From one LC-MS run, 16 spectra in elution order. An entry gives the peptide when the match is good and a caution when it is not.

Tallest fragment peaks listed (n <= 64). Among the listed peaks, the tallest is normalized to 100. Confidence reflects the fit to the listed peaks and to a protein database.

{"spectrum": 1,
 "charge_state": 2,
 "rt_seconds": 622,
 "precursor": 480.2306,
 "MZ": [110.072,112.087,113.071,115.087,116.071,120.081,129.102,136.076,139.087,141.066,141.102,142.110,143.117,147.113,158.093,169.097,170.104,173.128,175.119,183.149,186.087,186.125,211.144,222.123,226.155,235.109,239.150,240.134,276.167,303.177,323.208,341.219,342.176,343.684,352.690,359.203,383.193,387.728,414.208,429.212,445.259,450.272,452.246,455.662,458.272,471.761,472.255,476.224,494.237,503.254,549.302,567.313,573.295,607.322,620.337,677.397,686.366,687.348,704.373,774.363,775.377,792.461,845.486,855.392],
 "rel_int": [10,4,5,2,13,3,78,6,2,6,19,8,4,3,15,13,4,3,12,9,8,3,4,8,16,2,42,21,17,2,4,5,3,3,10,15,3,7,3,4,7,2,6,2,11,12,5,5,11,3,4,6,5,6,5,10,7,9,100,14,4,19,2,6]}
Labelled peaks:
359.203 y3+
158.093 a2+
774.363 y7+
175.119 y1+
458.272 y4+
687.348 y6+
186.087 b2+
573.295 y5+
112.087 R-NH3 immonium
342.176 y3-NH3+
414.208 y8-H2O++
Assignment: NASNDVPSR, highly likely, 90%

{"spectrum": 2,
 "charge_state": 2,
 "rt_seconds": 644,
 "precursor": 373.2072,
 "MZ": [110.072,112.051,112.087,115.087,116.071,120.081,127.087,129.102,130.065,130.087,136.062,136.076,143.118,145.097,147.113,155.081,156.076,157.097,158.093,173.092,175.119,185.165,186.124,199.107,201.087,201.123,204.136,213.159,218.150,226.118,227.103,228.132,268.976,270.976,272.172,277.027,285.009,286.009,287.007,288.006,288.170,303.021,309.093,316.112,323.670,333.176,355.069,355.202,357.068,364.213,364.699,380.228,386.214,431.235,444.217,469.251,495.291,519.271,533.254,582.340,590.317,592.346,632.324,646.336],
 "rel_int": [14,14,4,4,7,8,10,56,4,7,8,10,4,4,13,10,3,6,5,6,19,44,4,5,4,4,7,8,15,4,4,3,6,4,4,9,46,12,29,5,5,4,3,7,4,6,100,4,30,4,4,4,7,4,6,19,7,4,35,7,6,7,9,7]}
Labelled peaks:
129.102 y1-H2O+
185.165 a2+
533.254 y5+
218.150 y2+
147.113 y1+
632.324 y6+
213.159 b2+
316.112 int AED
130.087 y1-NH3+
333.176 y3+
201.123 y2-NH3+
Assignment: LVAEDAK, highly likely, 85%

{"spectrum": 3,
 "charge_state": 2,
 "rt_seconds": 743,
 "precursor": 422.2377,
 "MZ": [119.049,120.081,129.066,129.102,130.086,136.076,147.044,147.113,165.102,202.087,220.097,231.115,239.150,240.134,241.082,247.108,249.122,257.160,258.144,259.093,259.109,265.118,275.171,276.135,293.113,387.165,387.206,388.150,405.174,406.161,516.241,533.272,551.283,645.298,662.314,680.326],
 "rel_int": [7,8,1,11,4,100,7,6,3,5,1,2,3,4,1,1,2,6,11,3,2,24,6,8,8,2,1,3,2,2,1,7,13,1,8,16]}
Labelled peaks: nothing assigned
Assignment: unassigned

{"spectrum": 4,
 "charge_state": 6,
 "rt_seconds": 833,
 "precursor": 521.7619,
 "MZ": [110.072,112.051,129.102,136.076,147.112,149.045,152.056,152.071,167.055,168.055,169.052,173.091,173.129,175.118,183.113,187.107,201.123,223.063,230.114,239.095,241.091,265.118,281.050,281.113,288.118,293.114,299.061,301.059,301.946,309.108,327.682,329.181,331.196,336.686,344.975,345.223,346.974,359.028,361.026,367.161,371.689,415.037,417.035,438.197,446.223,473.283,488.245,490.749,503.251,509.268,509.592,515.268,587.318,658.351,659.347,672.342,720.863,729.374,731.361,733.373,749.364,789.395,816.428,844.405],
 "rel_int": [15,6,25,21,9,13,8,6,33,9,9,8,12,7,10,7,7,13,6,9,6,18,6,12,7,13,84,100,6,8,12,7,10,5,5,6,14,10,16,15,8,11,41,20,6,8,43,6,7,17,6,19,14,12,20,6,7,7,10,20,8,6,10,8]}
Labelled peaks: nothing assigned
Assignment: no reliable match

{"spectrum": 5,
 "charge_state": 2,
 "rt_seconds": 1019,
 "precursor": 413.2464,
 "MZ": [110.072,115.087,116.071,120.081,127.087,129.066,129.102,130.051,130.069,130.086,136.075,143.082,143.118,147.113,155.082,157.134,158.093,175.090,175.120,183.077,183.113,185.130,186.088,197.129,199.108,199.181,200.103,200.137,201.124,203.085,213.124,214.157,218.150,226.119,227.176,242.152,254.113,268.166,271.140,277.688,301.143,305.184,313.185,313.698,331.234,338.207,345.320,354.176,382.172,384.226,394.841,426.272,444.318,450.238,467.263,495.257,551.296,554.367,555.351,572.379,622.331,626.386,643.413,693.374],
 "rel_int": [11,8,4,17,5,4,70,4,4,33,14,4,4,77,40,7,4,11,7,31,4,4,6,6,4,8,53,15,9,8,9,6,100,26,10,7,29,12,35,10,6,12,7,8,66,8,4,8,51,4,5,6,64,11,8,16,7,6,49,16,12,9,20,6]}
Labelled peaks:
147.113 y1+
129.102 y1-H2O+
331.234 y3+
444.318 y4+
200.103 int AQ
382.172 b4+
555.351 y5-NH3+
155.082 a2+
271.140 int AAQ
130.086 y1-NH3+
183.077 b2+
254.113 b3+
226.119 a3+
643.413 y6+
495.257 b5+
572.379 y5+
626.386 y6-NH3+
313.698 y6-NH3++
467.263 a5+
115.087 int AA-CO
354.176 a4+
313.185 int AQL
157.134 int LA-CO
242.152 int QL
214.157 int QL-CO
426.272 int QLAL
384.226 int AAQL
143.082 int AA
185.130 int LA
Assignment: [Gln->pyro-Glu]-QAAQLALK, less likely, 25% or [Gln->pyro-Glu]-QAQALALK, less likely, 5% or [Gln->pyro-Glu]-QAQALAIK, less likely, 5%

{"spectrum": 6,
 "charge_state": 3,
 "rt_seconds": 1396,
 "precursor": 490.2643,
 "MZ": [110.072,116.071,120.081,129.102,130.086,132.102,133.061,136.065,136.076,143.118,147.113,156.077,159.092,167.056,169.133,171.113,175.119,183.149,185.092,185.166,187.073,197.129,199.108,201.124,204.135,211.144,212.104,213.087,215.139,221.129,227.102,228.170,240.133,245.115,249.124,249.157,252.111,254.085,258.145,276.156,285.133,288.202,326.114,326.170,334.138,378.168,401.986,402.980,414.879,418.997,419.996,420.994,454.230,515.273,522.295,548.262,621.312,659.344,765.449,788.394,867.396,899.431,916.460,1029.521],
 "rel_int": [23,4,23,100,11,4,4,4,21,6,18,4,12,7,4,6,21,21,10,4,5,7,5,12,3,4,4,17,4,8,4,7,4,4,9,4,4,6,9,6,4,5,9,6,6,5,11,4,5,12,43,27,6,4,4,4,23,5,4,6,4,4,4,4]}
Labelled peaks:
129.102 y1-H2O+
110.072 H immonium
621.312 y10++
120.081 F immonium
147.113 y1+
130.086 y1-NH3+
258.145 y2-H2O+
228.170 b2+
326.170 int PDL
276.156 y2+
788.394 y6+
454.230 int PDLQ
659.344 y5+
916.460 y7+
211.144 b2-NH3+
522.295 y4+
899.431 y7-NH3+
515.273 y8++
Assignment: KVPDLQEHFVEK, almost certain, 99%

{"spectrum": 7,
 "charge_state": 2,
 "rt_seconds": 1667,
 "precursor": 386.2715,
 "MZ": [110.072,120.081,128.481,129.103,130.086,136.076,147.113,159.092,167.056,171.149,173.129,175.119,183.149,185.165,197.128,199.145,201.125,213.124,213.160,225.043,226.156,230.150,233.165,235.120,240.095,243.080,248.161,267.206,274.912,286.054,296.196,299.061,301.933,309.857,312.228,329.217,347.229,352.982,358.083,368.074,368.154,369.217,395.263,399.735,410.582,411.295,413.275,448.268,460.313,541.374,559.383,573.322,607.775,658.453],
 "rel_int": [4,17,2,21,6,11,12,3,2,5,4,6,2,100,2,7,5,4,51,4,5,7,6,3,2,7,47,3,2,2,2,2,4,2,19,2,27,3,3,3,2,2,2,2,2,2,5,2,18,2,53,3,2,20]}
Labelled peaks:
185.165 a2+
559.383 y5+
213.160 b2+
248.161 y2+
347.229 y3+
129.103 y1-H2O+
658.453 y6+
312.228 b3+
460.313 y4+
147.113 y1+
230.150 y2-H2O+
199.145 int VV
130.086 y1-NH3+
201.125 int VT
413.275 int VLVT
171.149 int VV-CO
173.129 int VT-CO
411.295 int VVLV
329.217 y3-H2O+
541.374 y5-H2O+
Assignment: IVVLVTK, highly likely, 95%

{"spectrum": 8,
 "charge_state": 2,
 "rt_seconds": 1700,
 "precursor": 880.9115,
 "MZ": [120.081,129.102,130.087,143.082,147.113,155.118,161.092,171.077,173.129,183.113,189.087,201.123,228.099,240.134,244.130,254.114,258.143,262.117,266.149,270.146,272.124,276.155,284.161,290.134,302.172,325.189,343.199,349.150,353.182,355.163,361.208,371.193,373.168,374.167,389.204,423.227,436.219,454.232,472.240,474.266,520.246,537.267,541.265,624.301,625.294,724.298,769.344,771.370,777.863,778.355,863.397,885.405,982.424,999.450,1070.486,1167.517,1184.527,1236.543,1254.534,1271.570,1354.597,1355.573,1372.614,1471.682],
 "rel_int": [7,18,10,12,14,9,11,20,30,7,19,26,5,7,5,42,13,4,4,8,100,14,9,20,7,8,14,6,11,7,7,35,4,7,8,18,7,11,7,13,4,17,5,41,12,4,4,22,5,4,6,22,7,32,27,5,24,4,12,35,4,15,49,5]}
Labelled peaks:
272.124 b3-H2O+
1372.614 y12+
624.301 y5+
371.193 b4-H2O+
1271.570 y11+
999.450 y8+
173.129 int TV-CO
1070.486 y9+
201.123 int TV
1184.527 y10+
885.405 y7+
771.370 y6+
171.077 b2-H2O+
290.134 b3+
189.087 b2+
423.227 y3+
129.102 y1-H2O+
537.267 y4+
1355.573 y12-NH3+
147.113 y1+
276.155 y2+
258.143 y2-H2O+
1254.534 y11-NH3+
161.092 a2+
130.087 y1-NH3+
284.161 int TVT-H2O
389.204 b4+
183.113 int TV-H2O
120.081 F immonium
472.240 b5-H2O+
374.167 int TSNA
361.208 a4+
982.424 y8-NH3+
302.172 int TVT
349.150 int NFS
1167.517 y10-NH3+
777.863 y14-H2O++
1471.682 y13+
778.355 y14-NH3++
1354.597 y12-H2O+
520.246 y4-NH3+
262.117 int NF
Assignment: TSTVTSNANNFSNFEK, almost certain, 99%

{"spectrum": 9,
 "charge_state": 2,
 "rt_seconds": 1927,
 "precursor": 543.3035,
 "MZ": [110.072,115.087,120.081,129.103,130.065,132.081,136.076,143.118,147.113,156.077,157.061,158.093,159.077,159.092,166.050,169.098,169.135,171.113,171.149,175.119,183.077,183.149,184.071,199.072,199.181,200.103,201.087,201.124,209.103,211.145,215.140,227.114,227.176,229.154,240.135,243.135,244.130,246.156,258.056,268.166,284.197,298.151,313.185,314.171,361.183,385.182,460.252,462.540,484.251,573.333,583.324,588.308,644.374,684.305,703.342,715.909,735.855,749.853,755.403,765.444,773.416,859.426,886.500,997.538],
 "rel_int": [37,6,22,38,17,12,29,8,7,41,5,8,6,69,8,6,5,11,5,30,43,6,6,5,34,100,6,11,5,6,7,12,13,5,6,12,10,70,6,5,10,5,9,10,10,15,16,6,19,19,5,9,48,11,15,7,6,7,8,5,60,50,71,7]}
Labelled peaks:
200.103 b2+
886.500 y8+
246.156 y2+
773.416 y7+
644.374 y6+
183.077 b2-NH3+
175.119 y1+
573.333 y5+
460.252 y4+
243.135 int IE
361.183 y3+
314.171 int IEA
284.197 int ALV
313.185 b3+
755.403 y7-H2O+
158.093 y1-NH3+
215.140 int IE-CO
997.538 y9-NH3+
201.087 int EA
Assignment: AQIEALVDAR, almost certain, 99%

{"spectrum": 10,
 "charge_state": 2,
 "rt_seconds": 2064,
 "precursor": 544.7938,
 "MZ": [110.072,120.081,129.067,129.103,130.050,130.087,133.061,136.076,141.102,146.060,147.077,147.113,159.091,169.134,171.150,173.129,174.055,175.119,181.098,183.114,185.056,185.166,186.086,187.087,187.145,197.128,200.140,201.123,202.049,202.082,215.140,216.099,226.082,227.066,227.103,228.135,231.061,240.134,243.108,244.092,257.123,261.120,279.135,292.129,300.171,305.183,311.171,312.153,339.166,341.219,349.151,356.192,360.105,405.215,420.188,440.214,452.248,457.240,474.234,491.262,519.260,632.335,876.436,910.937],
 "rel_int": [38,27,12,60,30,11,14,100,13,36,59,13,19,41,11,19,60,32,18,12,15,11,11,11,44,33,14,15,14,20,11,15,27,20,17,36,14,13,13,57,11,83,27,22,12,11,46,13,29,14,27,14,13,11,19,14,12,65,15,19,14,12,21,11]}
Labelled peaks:
136.076 Y immonium
261.120 y2+
457.240 y4+
147.077 y1+
244.092 y2-NH3+
311.171 int PVN
228.135 int GAV
130.050 y1-NH3+
349.151 b3+
292.129 b2+
420.188 b4+
491.262 a5+
341.219 int GAVI
519.260 b5+
440.214 y4-NH3+
356.192 int QGAV
243.108 y2-H2O+
129.067 y1-H2O+
632.335 b6+
257.123 int QGA
Assignment: YQGAVIPVNQ, highly likely, 95%

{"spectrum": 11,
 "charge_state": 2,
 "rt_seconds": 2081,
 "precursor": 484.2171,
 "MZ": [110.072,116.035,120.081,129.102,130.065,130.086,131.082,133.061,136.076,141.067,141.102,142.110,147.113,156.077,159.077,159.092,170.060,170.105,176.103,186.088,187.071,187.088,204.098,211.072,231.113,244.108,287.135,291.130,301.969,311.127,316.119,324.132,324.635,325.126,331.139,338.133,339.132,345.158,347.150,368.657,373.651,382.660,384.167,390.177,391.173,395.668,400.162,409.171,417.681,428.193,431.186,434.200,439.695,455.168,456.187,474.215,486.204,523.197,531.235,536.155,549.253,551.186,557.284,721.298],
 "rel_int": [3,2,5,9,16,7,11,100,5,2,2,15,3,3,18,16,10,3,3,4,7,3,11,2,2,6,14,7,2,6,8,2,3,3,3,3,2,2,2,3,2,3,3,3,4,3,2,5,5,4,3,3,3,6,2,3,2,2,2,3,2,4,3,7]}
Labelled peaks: nothing assigned
Assignment: no confident match

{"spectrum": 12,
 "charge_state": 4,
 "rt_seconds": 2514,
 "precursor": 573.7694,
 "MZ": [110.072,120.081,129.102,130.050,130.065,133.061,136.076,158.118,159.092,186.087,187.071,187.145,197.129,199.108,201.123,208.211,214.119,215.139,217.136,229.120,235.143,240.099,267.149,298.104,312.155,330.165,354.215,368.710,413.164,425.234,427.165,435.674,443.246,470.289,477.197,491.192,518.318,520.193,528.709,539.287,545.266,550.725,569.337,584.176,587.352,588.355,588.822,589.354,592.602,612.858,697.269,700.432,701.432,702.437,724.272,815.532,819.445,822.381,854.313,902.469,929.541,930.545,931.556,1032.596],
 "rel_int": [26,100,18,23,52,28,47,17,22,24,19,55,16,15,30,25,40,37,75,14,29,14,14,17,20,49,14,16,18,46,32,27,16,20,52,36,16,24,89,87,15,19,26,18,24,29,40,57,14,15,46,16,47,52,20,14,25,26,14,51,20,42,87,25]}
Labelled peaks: nothing assigned
Assignment: no confident match

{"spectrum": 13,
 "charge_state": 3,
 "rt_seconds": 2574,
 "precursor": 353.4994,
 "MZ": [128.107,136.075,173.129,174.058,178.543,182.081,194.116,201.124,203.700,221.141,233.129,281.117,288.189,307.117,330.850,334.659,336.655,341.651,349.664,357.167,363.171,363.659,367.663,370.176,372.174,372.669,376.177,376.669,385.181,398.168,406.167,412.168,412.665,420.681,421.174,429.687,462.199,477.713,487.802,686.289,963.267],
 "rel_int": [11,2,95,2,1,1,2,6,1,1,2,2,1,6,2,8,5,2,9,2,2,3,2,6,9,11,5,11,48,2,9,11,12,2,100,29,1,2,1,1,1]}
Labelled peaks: nothing assigned
Assignment: no peptide assigned

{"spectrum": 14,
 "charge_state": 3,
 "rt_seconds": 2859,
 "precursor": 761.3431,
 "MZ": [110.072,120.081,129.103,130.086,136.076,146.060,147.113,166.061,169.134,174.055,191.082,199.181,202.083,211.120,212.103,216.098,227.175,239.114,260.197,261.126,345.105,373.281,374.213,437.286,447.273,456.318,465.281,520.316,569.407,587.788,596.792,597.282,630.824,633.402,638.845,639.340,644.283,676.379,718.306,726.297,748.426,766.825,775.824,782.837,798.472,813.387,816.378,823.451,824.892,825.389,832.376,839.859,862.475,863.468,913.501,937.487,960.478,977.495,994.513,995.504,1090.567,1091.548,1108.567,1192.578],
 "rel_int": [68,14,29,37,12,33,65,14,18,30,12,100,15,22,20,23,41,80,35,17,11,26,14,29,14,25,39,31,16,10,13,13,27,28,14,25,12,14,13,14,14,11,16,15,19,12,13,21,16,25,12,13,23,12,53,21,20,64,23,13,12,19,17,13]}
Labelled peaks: nothing assigned
Assignment: no reliable match

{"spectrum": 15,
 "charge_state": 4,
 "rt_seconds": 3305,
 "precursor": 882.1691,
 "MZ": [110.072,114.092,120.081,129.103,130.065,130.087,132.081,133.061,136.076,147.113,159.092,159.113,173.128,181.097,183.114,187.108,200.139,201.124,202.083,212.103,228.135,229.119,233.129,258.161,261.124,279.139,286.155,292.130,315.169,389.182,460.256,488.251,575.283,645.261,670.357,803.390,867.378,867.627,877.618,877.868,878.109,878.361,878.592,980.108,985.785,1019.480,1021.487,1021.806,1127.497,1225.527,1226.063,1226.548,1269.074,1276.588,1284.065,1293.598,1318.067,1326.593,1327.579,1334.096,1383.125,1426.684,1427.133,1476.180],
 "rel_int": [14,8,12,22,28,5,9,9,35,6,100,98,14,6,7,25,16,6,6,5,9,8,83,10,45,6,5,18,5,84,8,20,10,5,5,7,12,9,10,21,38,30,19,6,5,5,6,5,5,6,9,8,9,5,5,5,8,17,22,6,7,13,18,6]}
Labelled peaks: nothing assigned
Assignment: no peptide assigned

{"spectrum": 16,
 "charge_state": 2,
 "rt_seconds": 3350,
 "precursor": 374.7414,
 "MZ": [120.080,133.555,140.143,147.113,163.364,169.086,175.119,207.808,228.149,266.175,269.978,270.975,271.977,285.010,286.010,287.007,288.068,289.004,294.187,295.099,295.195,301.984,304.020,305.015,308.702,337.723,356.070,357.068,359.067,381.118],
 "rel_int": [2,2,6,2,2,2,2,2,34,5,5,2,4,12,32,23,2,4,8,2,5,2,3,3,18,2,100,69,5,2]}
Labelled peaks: nothing assigned
Assignment: no peptide assigned

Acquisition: Protease for the digest: trypsin. The instrument was Q Exactive, and the fragmentation method was HCD.